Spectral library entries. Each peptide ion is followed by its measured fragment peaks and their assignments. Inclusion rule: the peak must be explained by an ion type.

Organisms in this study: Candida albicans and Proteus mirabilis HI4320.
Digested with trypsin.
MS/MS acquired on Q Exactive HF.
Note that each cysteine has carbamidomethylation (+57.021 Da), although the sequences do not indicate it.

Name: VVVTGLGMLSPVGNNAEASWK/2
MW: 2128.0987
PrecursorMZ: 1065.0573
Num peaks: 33
129.102 133 y(1)-H2O+
147.113 153 y(1)+
159.092 163 imm(W)
171.149 672 a(2)+
199.144 999 b(2)+
201.123 336 VT internal
228.135 136 GLG internal
240.134 344 VTG-H2O internal
258.145 231 VTG internal
272.160 286 TGL internal
298.212 207 b(3)+
329.182 116 TGLG internal
333.193 239 y(2)+
357.212 261 VVTG internal
368.193 128 PVGN internal
371.229 472 VTGL internal
420.225 340 y(3)+
438.273 160 b(5)-H2O+
456.286 178 b(5)+
491.263 399 y(4)+
608.382 168 b(7)-H2O+
620.305 280 y(5)+
626.391 270 b(7)+
691.343 197 y(6)+
757.426 139 b(8)+
805.379 270 y(7)+
919.422 125 y(8)+
976.448 526 y(9)+
1155.548 133 y(11)-NH3+
1172.569 876 y(11)+
1259.606 579 y(12)+
1372.679 212 y(13)+
1560.756 197 y(15)+
Conf.: 99%